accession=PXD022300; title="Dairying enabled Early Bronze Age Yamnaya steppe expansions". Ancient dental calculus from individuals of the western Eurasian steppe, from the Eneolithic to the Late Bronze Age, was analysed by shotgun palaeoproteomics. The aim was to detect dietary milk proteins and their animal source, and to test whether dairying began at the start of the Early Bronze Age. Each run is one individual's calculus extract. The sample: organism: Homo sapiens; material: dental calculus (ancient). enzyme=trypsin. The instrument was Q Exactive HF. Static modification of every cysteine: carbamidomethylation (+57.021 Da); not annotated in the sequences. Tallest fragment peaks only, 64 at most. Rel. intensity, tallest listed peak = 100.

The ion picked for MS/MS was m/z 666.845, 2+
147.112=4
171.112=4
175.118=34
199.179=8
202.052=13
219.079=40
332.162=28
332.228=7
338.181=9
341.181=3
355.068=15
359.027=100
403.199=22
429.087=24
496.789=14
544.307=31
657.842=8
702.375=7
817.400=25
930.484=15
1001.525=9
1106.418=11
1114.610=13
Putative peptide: AM[Oxidation]IALDGTPN[Deamidated]KGK
Conf.: 0.95
Share of listed intensity explained: 48%
Bond coverage: 8 of 12
Stretches of unproven order: A1-M2, G7-T8, P9-N10, K11-G12
Fragment assignments: y1 = 147.112, y3 = 332.228, y5 = 544.307, y7 = 702.375, y8 = 817.400, y9 = 930.484, y10 = 1001.525, y11 = 1114.610, b2 = 219.079, b3 = 332.162, b4 = 403.199, precursor-H2O++ = 657.842, PN[Deamidated]K internal = 341.181